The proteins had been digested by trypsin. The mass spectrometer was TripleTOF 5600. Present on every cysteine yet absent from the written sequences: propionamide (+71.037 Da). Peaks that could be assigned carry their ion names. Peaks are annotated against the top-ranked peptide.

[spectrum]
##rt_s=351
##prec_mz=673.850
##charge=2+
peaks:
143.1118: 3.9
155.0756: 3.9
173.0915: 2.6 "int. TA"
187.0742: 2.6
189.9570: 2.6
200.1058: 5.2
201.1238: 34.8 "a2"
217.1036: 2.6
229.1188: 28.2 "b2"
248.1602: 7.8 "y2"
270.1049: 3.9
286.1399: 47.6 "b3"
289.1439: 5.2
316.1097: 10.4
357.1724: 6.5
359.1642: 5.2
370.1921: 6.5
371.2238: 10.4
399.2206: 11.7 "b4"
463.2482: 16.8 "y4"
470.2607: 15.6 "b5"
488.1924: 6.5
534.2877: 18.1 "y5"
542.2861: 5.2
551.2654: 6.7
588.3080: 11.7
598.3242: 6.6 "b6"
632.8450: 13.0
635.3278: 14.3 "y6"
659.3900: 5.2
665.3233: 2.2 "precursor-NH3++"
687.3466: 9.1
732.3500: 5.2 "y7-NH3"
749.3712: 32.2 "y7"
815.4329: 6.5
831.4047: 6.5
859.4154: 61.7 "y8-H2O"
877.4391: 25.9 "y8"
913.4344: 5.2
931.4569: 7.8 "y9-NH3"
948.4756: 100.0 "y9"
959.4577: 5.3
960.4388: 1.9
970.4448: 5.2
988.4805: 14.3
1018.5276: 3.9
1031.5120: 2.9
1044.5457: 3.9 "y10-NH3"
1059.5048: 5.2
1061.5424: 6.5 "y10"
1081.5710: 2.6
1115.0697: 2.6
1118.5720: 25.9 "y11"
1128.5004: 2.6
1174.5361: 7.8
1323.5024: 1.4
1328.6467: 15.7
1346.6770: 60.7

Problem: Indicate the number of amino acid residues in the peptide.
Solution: Residues: 13.

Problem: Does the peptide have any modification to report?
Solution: None to report.

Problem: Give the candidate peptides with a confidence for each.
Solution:
#1 DLGLAQNTATNTK, secure, 99%

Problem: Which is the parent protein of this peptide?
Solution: 3-hydroxyisobutyrate dehydrogenase (hibadha, A0A8C4HMD2), residues 282 to 294; it is shared, with other genes numbering 1.

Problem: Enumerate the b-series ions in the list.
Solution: b2, b3, b4, b5 and b6.

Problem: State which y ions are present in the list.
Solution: y2, y4, y5, y6, y7, y8, y9, y10 and y11.

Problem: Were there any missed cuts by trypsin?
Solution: The peptide contains none.